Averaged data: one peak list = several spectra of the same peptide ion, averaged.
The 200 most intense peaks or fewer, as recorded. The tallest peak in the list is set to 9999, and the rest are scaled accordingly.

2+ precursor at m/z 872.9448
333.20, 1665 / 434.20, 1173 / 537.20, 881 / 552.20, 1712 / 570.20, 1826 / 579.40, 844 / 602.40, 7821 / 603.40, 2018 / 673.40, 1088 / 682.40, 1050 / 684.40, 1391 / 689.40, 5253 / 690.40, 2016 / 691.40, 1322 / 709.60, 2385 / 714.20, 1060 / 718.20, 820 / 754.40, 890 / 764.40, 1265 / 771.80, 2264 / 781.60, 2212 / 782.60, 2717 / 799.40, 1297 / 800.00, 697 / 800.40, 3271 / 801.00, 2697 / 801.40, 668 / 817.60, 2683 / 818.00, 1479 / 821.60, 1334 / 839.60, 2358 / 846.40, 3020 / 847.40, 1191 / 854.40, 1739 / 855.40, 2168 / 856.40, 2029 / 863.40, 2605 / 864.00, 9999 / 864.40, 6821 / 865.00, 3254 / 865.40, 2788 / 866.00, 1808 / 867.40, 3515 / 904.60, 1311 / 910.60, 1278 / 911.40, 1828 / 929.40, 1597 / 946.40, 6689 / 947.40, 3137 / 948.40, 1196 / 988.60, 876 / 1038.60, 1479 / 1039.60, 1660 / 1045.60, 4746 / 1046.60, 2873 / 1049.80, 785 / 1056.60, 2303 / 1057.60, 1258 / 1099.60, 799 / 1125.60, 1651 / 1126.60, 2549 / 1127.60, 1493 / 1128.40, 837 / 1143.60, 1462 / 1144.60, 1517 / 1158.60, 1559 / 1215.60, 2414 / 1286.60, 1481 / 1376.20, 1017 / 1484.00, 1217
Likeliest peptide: QTAASAGLVEQSPATASR
How sure: 99%
Other candidates: nothing close
Calculated monoisotopic mass: 1743.8751 Da | Backbone bonds with an ion: 10 of 17 | Order not fixed by the main ion series: Q1-S5, P13-A14, A16-R18
Fragment matches: 864.00 = parent-H2O^2 | 602.40 = y6 | 946.40 = y9 | 689.40 = y7 | 1045.60 = y10 | 800.40 = y8-NH3 | 947.40 = y9 13C | 1046.60 = y10 13C | 817.60 = y8 | 1126.60 = b12-NH3 | 1215.60 = y12 | 1056.60 = b11 | 603.40 = y6 13C | 690.40 = y7 13C | 333.20 = y3 | 1039.60 = b11-NH3 | 1125.60 = b12-H2O | 1158.60 = y11 | 1127.60 = b12-NH3 13C | 1286.60 = y13 | 1038.60 = b11-H2O | 1143.60 = b12 | 799.40 = b9 | 910.60 = b10-H2O | 1057.60 = b11 13C | 434.20 = y4 | 682.40 = b8-H2O | 800.00 = y17-H2O^2

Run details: This sample is of Danio rerio origin. Fragmentation method: CID. MS2 resolution: low (0.5 m/z tolerance).